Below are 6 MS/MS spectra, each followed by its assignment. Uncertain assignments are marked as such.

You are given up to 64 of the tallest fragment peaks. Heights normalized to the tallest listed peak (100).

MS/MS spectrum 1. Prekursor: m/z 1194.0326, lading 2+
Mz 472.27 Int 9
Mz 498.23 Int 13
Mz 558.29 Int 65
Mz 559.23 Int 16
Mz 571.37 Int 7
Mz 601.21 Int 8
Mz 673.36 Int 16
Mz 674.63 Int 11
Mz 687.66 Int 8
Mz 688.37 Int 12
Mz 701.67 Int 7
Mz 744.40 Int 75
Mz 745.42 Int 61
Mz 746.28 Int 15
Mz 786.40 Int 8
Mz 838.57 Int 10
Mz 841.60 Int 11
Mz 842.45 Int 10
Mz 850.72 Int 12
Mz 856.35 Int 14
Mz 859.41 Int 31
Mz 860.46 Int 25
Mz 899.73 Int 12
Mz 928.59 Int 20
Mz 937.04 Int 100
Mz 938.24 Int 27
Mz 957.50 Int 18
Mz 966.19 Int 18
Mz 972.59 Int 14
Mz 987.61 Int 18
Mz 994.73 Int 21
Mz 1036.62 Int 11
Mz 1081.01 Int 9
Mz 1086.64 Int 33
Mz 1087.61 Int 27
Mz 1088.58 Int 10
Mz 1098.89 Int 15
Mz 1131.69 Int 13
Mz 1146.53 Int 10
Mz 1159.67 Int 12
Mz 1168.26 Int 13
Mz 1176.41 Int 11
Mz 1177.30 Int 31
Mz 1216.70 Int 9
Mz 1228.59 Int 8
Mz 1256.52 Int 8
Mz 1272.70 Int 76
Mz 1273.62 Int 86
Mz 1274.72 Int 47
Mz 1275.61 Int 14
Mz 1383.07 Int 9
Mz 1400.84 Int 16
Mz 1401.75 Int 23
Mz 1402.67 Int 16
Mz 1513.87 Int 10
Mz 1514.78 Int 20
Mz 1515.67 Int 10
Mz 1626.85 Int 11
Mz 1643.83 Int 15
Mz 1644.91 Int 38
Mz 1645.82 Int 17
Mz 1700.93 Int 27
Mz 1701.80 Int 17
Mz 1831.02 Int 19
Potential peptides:
#1 SEAIDGN(+0.98)GEIKGENIDADNDGPR: 50%
#2 SEAIDGNGEIKGEN(+0.98)IDADNDGPR: 40%
Peak annotations for the leading candidate:
Mz 472.27 Int 9 = unknown
Mz 498.23 Int 13 = b5-H2O
Mz 558.29 Int 65 = y5
Mz 559.23 Int 16 = y5 iso1
Mz 571.37 Int 7 = unknown
Mz 601.21 Int 8 = unknown
Mz 673.36 Int 16 = y6
Mz 674.63 Int 11 = unknown
Mz 687.66 Int 8 = unknown
Mz 688.37 Int 12 = b7
Mz 701.67 Int 7 = unknown
Mz 744.40 Int 75 = y7
Mz 745.42 Int 61 = unknown
Mz 746.28 Int 15 = unknown
Mz 786.40 Int 8 = unknown
Mz 838.57 Int 10 = unknown
Mz 841.60 Int 11 = unknown
Mz 842.45 Int 10 = unknown
Mz 850.72 Int 12 = y16++
Mz 856.35 Int 14 = b9-H2O
Mz 859.41 Int 31 = y8
Mz 860.46 Int 25 = unknown
Mz 899.73 Int 12 = unknown
Mz 928.59 Int 20 = unknown
Mz 937.04 Int 100 = unknown
Mz 938.24 Int 27 = unknown
Mz 957.50 Int 18 = unknown
Mz 966.19 Int 18 = unknown
Mz 972.59 Int 14 = y9
Mz 987.61 Int 18 = b10
Mz 994.73 Int 21 = unknown
Mz 1036.62 Int 11 = unknown
Mz 1081.01 Int 9 = unknown
Mz 1086.64 Int 33 = y10
Mz 1087.61 Int 27 = y10 iso1
Mz 1088.58 Int 10 = unknown
Mz 1098.89 Int 15 = unknown
Mz 1131.69 Int 13 = unknown
Mz 1146.53 Int 10 = unknown
Mz 1159.67 Int 12 = unknown
Mz 1168.26 Int 13 = unknown
Mz 1176.41 Int 11 = unknown
Mz 1177.30 Int 31 = unknown
Mz 1216.70 Int 9 = unknown
Mz 1228.59 Int 8 = unknown
Mz 1256.52 Int 8 = unknown
Mz 1272.70 Int 76 = y12
Mz 1273.62 Int 86 = unknown
Mz 1274.72 Int 47 = unknown
Mz 1275.61 Int 14 = unknown
Mz 1383.07 Int 9 = unknown
Mz 1400.84 Int 16 = y13
Mz 1401.75 Int 23 = unknown
Mz 1402.67 Int 16 = unknown
Mz 1513.87 Int 10 = y14
Mz 1514.78 Int 20 = unknown
Mz 1515.67 Int 10 = unknown
Mz 1626.85 Int 11 = b16-NH3
Mz 1643.83 Int 15 = b16
Mz 1644.91 Int 38 = unknown
Mz 1645.82 Int 17 = unknown
Mz 1700.93 Int 27 = unknown
Mz 1701.80 Int 17 = unknown
Mz 1831.02 Int 19 = unknown

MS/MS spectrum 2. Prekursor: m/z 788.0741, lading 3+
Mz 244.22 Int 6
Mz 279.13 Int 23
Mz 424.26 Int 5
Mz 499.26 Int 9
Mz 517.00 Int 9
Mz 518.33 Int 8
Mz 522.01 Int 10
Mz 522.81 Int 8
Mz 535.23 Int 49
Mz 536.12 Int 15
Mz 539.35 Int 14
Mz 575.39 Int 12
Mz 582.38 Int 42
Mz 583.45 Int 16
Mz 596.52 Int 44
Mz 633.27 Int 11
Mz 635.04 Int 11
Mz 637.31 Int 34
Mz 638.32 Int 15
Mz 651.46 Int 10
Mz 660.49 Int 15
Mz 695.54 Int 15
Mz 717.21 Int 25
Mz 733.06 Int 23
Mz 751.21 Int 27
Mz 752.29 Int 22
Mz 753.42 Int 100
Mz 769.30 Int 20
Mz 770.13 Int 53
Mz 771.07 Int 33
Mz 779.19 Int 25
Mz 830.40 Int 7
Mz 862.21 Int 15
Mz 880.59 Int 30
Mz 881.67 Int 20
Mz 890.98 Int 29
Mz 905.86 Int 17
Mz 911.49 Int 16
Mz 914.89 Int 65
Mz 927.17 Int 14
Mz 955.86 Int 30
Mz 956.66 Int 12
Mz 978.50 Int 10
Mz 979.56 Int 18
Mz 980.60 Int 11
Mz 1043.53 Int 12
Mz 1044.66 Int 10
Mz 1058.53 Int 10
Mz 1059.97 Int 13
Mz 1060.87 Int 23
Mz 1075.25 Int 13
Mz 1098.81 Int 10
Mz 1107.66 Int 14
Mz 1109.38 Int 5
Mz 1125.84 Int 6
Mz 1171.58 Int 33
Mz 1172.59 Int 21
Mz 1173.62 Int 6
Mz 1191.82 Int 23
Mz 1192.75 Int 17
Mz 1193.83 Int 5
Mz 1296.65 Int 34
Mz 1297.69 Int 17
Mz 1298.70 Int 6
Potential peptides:
#1 (+27.99)-SM(+15.99)SGQPPTNVQPTIGQLPQLPK: 15%
#2 S(+27.99)M(+15.99)SGQPPTNVQPTIGQLPQLPK: 10%
#3 SM(+15.99)S(+27.99)GQPPTNVQPTIGQLPQLPK: 10%
#4 other: 65%
Peak annotations for the leading candidate:
Mz 244.22 Int 6 = y2
Mz 279.13 Int 23 = unknown
Mz 424.26 Int 5 = unknown
Mz 499.26 Int 9 = unknown
Mz 517.00 Int 9 = unknown
Mz 518.33 Int 8 = unknown
Mz 522.01 Int 10 = unknown
Mz 522.81 Int 8 = unknown
Mz 535.23 Int 49 = b5
Mz 536.12 Int 15 = b5 iso1
Mz 539.35 Int 14 = unknown
Mz 575.39 Int 12 = unknown
Mz 582.38 Int 42 = y5
Mz 583.45 Int 16 = y5 iso1
Mz 596.52 Int 44 = y11++
Mz 633.27 Int 11 = unknown
Mz 635.04 Int 11 = b12++
Mz 637.31 Int 34 = unknown
Mz 638.32 Int 15 = unknown
Mz 651.46 Int 10 = y12-H2O++
Mz 660.49 Int 15 = y12++
Mz 695.54 Int 15 = y6
Mz 717.21 Int 25 = unknown
Mz 733.06 Int 23 = b14-H2O++
Mz 751.21 Int 27 = unknown
Mz 752.29 Int 22 = unknown
Mz 753.42 Int 100 = unknown
Mz 769.30 Int 20 = unknown
Mz 770.13 Int 53 = b15++
Mz 771.07 Int 33 = unknown
Mz 779.19 Int 25 = unknown
Mz 830.40 Int 7 = b8
Mz 862.21 Int 15 = unknown
Mz 880.59 Int 30 = y8
Mz 881.67 Int 20 = y8 iso1
Mz 890.98 Int 29 = b17++
Mz 905.86 Int 17 = unknown
Mz 911.49 Int 16 = unknown
Mz 914.89 Int 65 = y17++
Mz 927.17 Int 14 = unknown
Mz 955.86 Int 30 = unknown
Mz 956.66 Int 12 = unknown
Mz 978.50 Int 10 = y18++
Mz 979.56 Int 18 = unknown
Mz 980.60 Int 11 = unknown
Mz 1043.53 Int 12 = b10
Mz 1044.66 Int 10 = unknown
Mz 1058.53 Int 10 = unknown
Mz 1059.97 Int 13 = b20++
Mz 1060.87 Int 23 = unknown
Mz 1075.25 Int 13 = unknown
Mz 1098.81 Int 10 = unknown
Mz 1107.66 Int 14 = unknown
Mz 1109.38 Int 5 = unknown
Mz 1125.84 Int 6 = unknown
Mz 1171.58 Int 33 = b11
Mz 1172.59 Int 21 = b11 iso1
Mz 1173.62 Int 6 = unknown
Mz 1191.82 Int 23 = y11
Mz 1192.75 Int 17 = y11 iso1
Mz 1193.83 Int 5 = unknown
Mz 1296.65 Int 34 = unknown
Mz 1297.69 Int 17 = unknown
Mz 1298.70 Int 6 = unknown

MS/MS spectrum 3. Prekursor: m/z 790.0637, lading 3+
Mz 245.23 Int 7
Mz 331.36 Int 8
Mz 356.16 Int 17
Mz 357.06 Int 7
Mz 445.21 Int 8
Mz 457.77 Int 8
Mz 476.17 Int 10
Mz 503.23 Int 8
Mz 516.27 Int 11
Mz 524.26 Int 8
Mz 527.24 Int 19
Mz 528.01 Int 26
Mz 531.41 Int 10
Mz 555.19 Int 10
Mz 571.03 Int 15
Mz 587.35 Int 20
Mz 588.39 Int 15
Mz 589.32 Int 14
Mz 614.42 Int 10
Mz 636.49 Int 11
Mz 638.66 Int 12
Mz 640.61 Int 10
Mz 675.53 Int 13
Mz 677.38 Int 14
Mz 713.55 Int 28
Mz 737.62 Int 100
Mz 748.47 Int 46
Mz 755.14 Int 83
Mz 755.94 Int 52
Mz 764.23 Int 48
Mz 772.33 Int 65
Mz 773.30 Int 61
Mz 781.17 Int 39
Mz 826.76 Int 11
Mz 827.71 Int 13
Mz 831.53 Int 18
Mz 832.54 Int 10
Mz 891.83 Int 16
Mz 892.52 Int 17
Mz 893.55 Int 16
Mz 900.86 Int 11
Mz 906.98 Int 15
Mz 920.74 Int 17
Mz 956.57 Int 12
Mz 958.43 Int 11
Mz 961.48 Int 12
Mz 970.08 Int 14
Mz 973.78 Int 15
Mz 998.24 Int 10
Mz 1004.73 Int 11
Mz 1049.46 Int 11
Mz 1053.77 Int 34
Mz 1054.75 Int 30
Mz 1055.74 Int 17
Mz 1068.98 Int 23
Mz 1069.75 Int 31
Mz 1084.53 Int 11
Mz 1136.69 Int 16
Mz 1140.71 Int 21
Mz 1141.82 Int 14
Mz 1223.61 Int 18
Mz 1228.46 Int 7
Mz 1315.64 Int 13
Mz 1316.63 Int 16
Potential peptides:
#1 SSPE(+57.02)EPFM(+15.99)SYSPQLTAIIGLK: 15%
#2 SSPEE(+57.02)PFM(+15.99)SYSPQLTAIIGLK: 10%
#3 (+57.02)-SSPEEPFM(+15.99)SYSPQLTAIIGLK: 5%
#4 other: 70%
Peak annotations for the leading candidate:
Mz 245.23 Int 7 = unknown
Mz 331.36 Int 8 = unknown
Mz 356.16 Int 17 = unknown
Mz 357.06 Int 7 = unknown
Mz 445.21 Int 8 = unknown
Mz 457.77 Int 8 = unknown
Mz 476.17 Int 10 = unknown
Mz 503.23 Int 8 = unknown
Mz 516.27 Int 11 = unknown
Mz 524.26 Int 8 = unknown
Mz 527.24 Int 19 = unknown
Mz 528.01 Int 26 = unknown
Mz 531.41 Int 10 = unknown
Mz 555.19 Int 10 = unknown
Mz 571.03 Int 15 = y11++
Mz 587.35 Int 20 = b5
Mz 588.39 Int 15 = unknown
Mz 589.32 Int 14 = unknown
Mz 614.42 Int 10 = y6
Mz 636.49 Int 11 = unknown
Mz 638.66 Int 12 = unknown
Mz 640.61 Int 10 = unknown
Mz 675.53 Int 13 = unknown
Mz 677.38 Int 14 = unknown
Mz 713.55 Int 28 = unknown
Mz 737.62 Int 100 = unknown
Mz 748.47 Int 46 = unknown
Mz 755.14 Int 83 = unknown
Mz 755.94 Int 52 = unknown
Mz 764.23 Int 48 = unknown
Mz 772.33 Int 65 = unknown
Mz 773.30 Int 61 = unknown
Mz 781.17 Int 39 = unknown
Mz 826.76 Int 11 = unknown
Mz 827.71 Int 13 = b14++
Mz 831.53 Int 18 = b7
Mz 832.54 Int 10 = b7 iso1
Mz 891.83 Int 16 = y16++
Mz 892.52 Int 17 = unknown
Mz 893.55 Int 16 = unknown
Mz 900.86 Int 11 = unknown
Mz 906.98 Int 15 = unknown
Mz 920.74 Int 17 = unknown
Mz 956.57 Int 12 = unknown
Mz 958.43 Int 11 = unknown
Mz 961.48 Int 12 = unknown
Mz 970.08 Int 14 = b17++
Mz 973.78 Int 15 = unknown
Mz 998.24 Int 10 = unknown
Mz 1004.73 Int 11 = unknown
Mz 1049.46 Int 11 = y18++
Mz 1053.77 Int 34 = y10
Mz 1054.75 Int 30 = unknown
Mz 1055.74 Int 17 = unknown
Mz 1068.98 Int 23 = unknown
Mz 1069.75 Int 31 = unknown
Mz 1084.53 Int 11 = unknown
Mz 1136.69 Int 16 = unknown
Mz 1140.71 Int 21 = y11
Mz 1141.82 Int 14 = y11 iso1
Mz 1223.61 Int 18 = unknown
Mz 1228.46 Int 7 = b10
Mz 1315.64 Int 13 = b11
Mz 1316.63 Int 16 = unknown

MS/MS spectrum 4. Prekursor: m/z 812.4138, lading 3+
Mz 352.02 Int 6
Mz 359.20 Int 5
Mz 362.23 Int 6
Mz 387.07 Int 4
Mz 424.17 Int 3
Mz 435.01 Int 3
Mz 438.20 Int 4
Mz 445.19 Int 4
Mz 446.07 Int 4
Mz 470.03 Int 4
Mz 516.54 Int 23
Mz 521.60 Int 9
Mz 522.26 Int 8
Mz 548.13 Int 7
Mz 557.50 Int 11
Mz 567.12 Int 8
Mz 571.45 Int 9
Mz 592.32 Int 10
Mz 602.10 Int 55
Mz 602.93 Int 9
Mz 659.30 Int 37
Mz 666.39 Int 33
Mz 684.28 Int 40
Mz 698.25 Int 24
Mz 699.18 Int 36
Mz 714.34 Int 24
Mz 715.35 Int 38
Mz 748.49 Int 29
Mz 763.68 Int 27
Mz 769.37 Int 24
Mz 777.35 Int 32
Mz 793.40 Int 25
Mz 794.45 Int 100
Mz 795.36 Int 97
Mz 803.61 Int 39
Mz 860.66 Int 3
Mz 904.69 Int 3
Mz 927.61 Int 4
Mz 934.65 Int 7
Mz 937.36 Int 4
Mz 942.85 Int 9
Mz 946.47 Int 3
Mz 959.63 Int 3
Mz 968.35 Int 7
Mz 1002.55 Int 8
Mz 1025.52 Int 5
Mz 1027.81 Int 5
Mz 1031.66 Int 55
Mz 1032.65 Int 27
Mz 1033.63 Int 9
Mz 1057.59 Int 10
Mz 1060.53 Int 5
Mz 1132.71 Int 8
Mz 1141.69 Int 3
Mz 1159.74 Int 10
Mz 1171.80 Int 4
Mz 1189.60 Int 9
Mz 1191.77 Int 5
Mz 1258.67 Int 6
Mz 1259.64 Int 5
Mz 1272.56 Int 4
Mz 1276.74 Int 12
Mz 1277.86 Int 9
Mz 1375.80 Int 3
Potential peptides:
#1 N(+0.98)GTLDKNSQTVSGTPITQTESKK: 50%
#2 NGTLDKN(+0.98)SQTVSGTPITQTESKK: 20%
#3 NGTLDKNSQ(+0.98)TVSGTPITQTESKK: 15%
Peak annotations for the leading candidate:
Mz 352.02 Int 6 = unknown
Mz 359.20 Int 5 = unknown
Mz 362.23 Int 6 = y3
Mz 387.07 Int 4 = b4
Mz 424.17 Int 3 = unknown
Mz 435.01 Int 3 = unknown
Mz 438.20 Int 4 = unknown
Mz 445.19 Int 4 = unknown
Mz 446.07 Int 4 = unknown
Mz 470.03 Int 4 = unknown
Mz 516.54 Int 23 = y9++
Mz 521.60 Int 9 = unknown
Mz 522.26 Int 8 = unknown
Mz 548.13 Int 7 = unknown
Mz 557.50 Int 11 = unknown
Mz 567.12 Int 8 = y10++
Mz 571.45 Int 9 = b11-H2O++
Mz 592.32 Int 10 = y5
Mz 602.10 Int 55 = unknown
Mz 602.93 Int 9 = unknown
Mz 659.30 Int 37 = unknown
Mz 666.39 Int 33 = unknown
Mz 684.28 Int 40 = unknown
Mz 698.25 Int 24 = unknown
Mz 699.18 Int 36 = unknown
Mz 714.34 Int 24 = unknown
Mz 715.35 Int 38 = unknown
Mz 748.49 Int 29 = unknown
Mz 763.68 Int 27 = unknown
Mz 769.37 Int 24 = unknown
Mz 777.35 Int 32 = unknown
Mz 793.40 Int 25 = unknown
Mz 794.45 Int 100 = unknown
Mz 795.36 Int 97 = unknown
Mz 803.61 Int 39 = unknown
Mz 860.66 Int 3 = unknown
Mz 904.69 Int 3 = unknown
Mz 927.61 Int 4 = unknown
Mz 934.65 Int 7 = y8
Mz 937.36 Int 4 = unknown
Mz 942.85 Int 9 = unknown
Mz 946.47 Int 3 = unknown
Mz 959.63 Int 3 = b9
Mz 968.35 Int 7 = unknown
Mz 1002.55 Int 8 = unknown
Mz 1025.52 Int 5 = unknown
Mz 1027.81 Int 5 = unknown
Mz 1031.66 Int 55 = y9
Mz 1032.65 Int 27 = y9 iso1
Mz 1033.63 Int 9 = unknown
Mz 1057.59 Int 10 = unknown
Mz 1060.53 Int 5 = b10
Mz 1132.71 Int 8 = y10
Mz 1141.69 Int 3 = b11-H2O
Mz 1159.74 Int 10 = b11
Mz 1171.80 Int 4 = unknown
Mz 1189.60 Int 9 = y11
Mz 1191.77 Int 5 = unknown
Mz 1258.67 Int 6 = unknown
Mz 1259.64 Int 5 = unknown
Mz 1272.56 Int 4 = unknown
Mz 1276.74 Int 12 = y12
Mz 1277.86 Int 9 = y12 iso1
Mz 1375.80 Int 3 = y13

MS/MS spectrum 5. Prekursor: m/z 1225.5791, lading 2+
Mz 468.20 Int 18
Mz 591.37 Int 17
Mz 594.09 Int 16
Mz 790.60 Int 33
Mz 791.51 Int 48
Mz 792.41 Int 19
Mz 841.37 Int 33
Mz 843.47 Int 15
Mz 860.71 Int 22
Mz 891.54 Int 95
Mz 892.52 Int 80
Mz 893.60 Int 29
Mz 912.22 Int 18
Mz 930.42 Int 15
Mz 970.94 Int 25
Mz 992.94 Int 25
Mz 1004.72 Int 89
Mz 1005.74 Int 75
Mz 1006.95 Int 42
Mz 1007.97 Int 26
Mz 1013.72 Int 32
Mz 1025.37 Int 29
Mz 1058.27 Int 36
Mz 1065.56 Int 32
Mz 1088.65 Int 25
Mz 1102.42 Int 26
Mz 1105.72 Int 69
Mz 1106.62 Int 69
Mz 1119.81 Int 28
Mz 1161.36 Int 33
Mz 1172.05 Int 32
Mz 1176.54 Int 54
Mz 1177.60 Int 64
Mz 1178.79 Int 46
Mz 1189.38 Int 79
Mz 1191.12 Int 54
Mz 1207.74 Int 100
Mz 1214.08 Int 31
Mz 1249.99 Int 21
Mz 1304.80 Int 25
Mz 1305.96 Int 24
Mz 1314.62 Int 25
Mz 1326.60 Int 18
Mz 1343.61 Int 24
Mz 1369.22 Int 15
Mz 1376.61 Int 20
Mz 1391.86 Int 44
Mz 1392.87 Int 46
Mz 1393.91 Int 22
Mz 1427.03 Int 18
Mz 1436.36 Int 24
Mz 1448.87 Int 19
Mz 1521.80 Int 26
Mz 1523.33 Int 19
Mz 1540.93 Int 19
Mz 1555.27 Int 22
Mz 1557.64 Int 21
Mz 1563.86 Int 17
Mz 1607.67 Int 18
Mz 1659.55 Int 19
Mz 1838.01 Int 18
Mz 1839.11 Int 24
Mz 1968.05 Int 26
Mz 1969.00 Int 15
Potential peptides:
#1 NGFYEDDSESQATLTSLQTTLK with an M+2 precursor: 90%
Peak annotations:
Mz 468.20 Int 18 = unknown
Mz 591.37 Int 17 = unknown
Mz 594.09 Int 16 = unknown
Mz 790.60 Int 33 = y7
Mz 791.51 Int 48 = unknown
Mz 792.41 Int 19 = unknown
Mz 841.37 Int 33 = b7
Mz 843.47 Int 15 = unknown
Mz 860.71 Int 22 = unknown
Mz 891.54 Int 95 = y8
Mz 892.52 Int 80 = unknown
Mz 893.60 Int 29 = unknown
Mz 912.22 Int 18 = unknown
Mz 930.42 Int 15 = unknown
Mz 970.94 Int 25 = unknown
Mz 992.94 Int 25 = unknown
Mz 1004.72 Int 89 = y9
Mz 1005.74 Int 75 = unknown
Mz 1006.95 Int 42 = unknown
Mz 1007.97 Int 26 = unknown
Mz 1013.72 Int 32 = unknown
Mz 1025.37 Int 29 = unknown
Mz 1058.27 Int 36 = unknown
Mz 1065.56 Int 32 = y19++
Mz 1088.65 Int 25 = y10-NH3
Mz 1102.42 Int 26 = unknown
Mz 1105.72 Int 69 = y10
Mz 1106.62 Int 69 = unknown
Mz 1119.81 Int 28 = unknown
Mz 1161.36 Int 33 = unknown
Mz 1172.05 Int 32 = unknown
Mz 1176.54 Int 54 = unknown
Mz 1177.60 Int 64 = unknown
Mz 1178.79 Int 46 = unknown
Mz 1189.38 Int 79 = unknown
Mz 1191.12 Int 54 = unknown
Mz 1207.74 Int 100 = unknown
Mz 1214.08 Int 31 = unknown
Mz 1249.99 Int 21 = unknown
Mz 1304.80 Int 25 = y12
Mz 1305.96 Int 24 = y12 iso1
Mz 1314.62 Int 25 = unknown
Mz 1326.60 Int 18 = b12-NH3
Mz 1343.61 Int 24 = b12
Mz 1369.22 Int 15 = unknown
Mz 1376.61 Int 20 = unknown
Mz 1391.86 Int 44 = y13
Mz 1392.87 Int 46 = y13 iso1
Mz 1393.91 Int 22 = unknown
Mz 1427.03 Int 18 = unknown
Mz 1436.36 Int 24 = unknown
Mz 1448.87 Int 19 = unknown
Mz 1521.80 Int 26 = unknown
Mz 1523.33 Int 19 = unknown
Mz 1540.93 Int 19 = unknown
Mz 1555.27 Int 22 = unknown
Mz 1557.64 Int 21 = b14
Mz 1563.86 Int 17 = unknown
Mz 1607.67 Int 18 = unknown
Mz 1659.55 Int 19 = unknown
Mz 1838.01 Int 18 = y17
Mz 1839.11 Int 24 = y17 iso1
Mz 1968.05 Int 26 = unknown
Mz 1969.00 Int 15 = unknown

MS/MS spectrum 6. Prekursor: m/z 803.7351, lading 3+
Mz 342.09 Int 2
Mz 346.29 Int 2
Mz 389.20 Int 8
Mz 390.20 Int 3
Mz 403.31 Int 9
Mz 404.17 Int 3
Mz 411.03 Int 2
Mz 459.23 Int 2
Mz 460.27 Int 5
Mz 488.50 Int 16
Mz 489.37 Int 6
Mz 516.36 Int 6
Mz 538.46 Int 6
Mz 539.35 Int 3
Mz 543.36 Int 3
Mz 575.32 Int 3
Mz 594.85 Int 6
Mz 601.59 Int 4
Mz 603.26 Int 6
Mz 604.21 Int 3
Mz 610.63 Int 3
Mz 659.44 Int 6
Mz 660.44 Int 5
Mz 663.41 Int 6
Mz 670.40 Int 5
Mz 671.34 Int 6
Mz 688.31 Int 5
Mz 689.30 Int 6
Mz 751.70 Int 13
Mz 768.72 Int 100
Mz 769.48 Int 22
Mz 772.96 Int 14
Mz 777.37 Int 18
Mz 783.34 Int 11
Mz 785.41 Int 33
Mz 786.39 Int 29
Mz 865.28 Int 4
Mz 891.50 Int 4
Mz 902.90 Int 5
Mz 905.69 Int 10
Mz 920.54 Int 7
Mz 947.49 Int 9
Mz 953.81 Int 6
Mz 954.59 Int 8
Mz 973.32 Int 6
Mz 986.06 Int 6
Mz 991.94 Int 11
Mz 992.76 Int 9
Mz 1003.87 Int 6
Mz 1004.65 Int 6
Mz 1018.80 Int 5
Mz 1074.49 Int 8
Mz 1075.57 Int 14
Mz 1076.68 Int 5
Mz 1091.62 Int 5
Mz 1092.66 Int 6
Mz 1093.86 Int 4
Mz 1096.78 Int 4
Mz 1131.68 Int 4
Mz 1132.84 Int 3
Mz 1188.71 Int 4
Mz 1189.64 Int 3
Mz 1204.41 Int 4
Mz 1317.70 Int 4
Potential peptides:
#1 M[+15.9949]SSIC[+58.0055]HTLSGLISSNLIGLC[+58.0055]VK with an M+1 precursor: 45%
#2 other: 55%
Peak annotations:
Mz 342.09 Int 2 = unknown
Mz 346.29 Int 2 = unknown
Mz 389.20 Int 8 = y3-H2O
Mz 390.20 Int 3 = unknown
Mz 403.31 Int 9 = unknown
Mz 404.17 Int 3 = unknown
Mz 411.03 Int 2 = unknown
Mz 459.23 Int 2 = unknown
Mz 460.27 Int 5 = unknown
Mz 488.50 Int 16 = unknown
Mz 489.37 Int 6 = unknown
Mz 516.36 Int 6 = unknown
Mz 538.46 Int 6 = unknown
Mz 539.35 Int 3 = unknown
Mz 543.36 Int 3 = unknown
Mz 575.32 Int 3 = unknown
Mz 594.85 Int 6 = unknown
Mz 601.59 Int 4 = unknown
Mz 603.26 Int 6 = unknown
Mz 604.21 Int 3 = unknown
Mz 610.63 Int 3 = unknown
Mz 659.44 Int 6 = unknown
Mz 660.44 Int 5 = unknown
Mz 663.41 Int 6 = unknown
Mz 670.40 Int 5 = unknown
Mz 671.34 Int 6 = unknown
Mz 688.31 Int 5 = unknown
Mz 689.30 Int 6 = unknown
Mz 751.70 Int 13 = unknown
Mz 768.72 Int 100 = unknown
Mz 769.48 Int 22 = unknown
Mz 772.96 Int 14 = unknown
Mz 777.37 Int 18 = unknown
Mz 783.34 Int 11 = unknown
Mz 785.41 Int 33 = y7-H2O
Mz 786.39 Int 29 = unknown
Mz 865.28 Int 4 = unknown
Mz 891.50 Int 4 = unknown
Mz 902.90 Int 5 = unknown
Mz 905.69 Int 10 = unknown
Mz 920.54 Int 7 = unknown
Mz 947.49 Int 9 = b8
Mz 953.81 Int 6 = unknown
Mz 954.59 Int 8 = unknown
Mz 973.32 Int 6 = unknown
Mz 986.06 Int 6 = unknown
Mz 991.94 Int 11 = unknown
Mz 992.76 Int 9 = unknown
Mz 1003.87 Int 6 = unknown
Mz 1004.65 Int 6 = y9
Mz 1018.80 Int 5 = unknown
Mz 1074.49 Int 8 = unknown
Mz 1075.57 Int 14 = unknown
Mz 1076.68 Int 5 = unknown
Mz 1091.62 Int 5 = unknown
Mz 1092.66 Int 6 = unknown
Mz 1093.86 Int 4 = unknown
Mz 1096.78 Int 4 = unknown
Mz 1131.68 Int 4 = unknown
Mz 1132.84 Int 3 = unknown
Mz 1188.71 Int 4 = unknown
Mz 1189.64 Int 3 = unknown
Mz 1204.41 Int 4 = b11
Mz 1317.70 Int 4 = unknown

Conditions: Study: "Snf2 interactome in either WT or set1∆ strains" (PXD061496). Sample from Saccharomyces cerevisiae. Digest: trypsin. The instrument used was Orbitrap Fusion. Expect fragment mass errors of up to 0.5 m/z.